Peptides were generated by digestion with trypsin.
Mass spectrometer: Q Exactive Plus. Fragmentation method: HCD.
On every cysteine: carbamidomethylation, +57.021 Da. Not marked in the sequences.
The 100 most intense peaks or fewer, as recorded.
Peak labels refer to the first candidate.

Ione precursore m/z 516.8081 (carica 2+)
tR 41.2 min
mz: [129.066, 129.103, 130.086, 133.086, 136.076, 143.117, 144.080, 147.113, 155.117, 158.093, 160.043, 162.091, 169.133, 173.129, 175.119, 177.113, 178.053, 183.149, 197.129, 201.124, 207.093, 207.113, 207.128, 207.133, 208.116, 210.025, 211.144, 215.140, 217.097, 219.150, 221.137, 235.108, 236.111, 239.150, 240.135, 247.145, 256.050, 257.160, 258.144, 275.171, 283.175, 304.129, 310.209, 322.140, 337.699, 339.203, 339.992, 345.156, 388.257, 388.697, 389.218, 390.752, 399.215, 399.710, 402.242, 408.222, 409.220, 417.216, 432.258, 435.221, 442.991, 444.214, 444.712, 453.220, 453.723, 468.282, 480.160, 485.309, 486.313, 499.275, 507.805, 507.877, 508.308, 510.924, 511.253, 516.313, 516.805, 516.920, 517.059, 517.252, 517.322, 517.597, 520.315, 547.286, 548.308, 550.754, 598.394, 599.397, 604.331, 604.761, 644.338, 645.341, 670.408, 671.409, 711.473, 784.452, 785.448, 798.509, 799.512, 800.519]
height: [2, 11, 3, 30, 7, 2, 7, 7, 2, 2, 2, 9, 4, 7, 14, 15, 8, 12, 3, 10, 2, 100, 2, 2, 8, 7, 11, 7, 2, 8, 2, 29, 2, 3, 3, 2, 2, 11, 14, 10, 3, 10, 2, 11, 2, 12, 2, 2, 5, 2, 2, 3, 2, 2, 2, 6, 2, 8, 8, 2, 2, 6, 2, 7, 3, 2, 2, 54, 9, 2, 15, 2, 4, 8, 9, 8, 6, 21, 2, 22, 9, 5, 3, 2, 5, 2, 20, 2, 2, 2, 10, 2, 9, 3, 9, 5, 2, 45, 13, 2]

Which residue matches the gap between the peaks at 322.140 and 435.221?
The difference is 113.081, which corresponds to leucine or isoleucine (L/I), residue mass 113.084.

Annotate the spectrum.
y1-H2O at 129.103, y1-NH3 at 130.086, y1 at 147.113, internal SL-CO at 173.129, internal LP-CO at 183.149, internal SL at 201.124, a2 at 207.113, a2 M+1 at 208.116, internal LP at 211.144, b2-H2O at 217.097, b2 at 235.108, b2 M+1 at 236.111, y2-H2O at 257.160, y2-NH3 at 258.144, y2 at 275.171, b3-H2O at 304.129, b3 at 322.140, internal PLQ at 339.203, y3 at 388.257, y7-H2O++ at 390.752, b4-H2O at 417.216, b4 at 435.221, y4-NH3 at 468.282, y4 at 485.309, y4 M+1 at 486.313, precursor-H2O++ at 507.805, precursor-H2O++ M+1 at 508.308, precursor++ at 516.805, a5 at 520.315, b5 at 548.308, y5 at 598.394, y5 M+1 at 599.397, y6 at 711.473, y7 at 798.509, y7 M+1 at 799.512, y7 M+2 at 800.519

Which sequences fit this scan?
SFSLLPLQK - confident, 99%

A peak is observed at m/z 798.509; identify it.
m/z 798.509 is labelled y7, which refers to the last 7 residues (SLLPLQK), charge 1+.

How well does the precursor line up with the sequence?
Expected m/z 516.8080; deviation +0.1 ppm.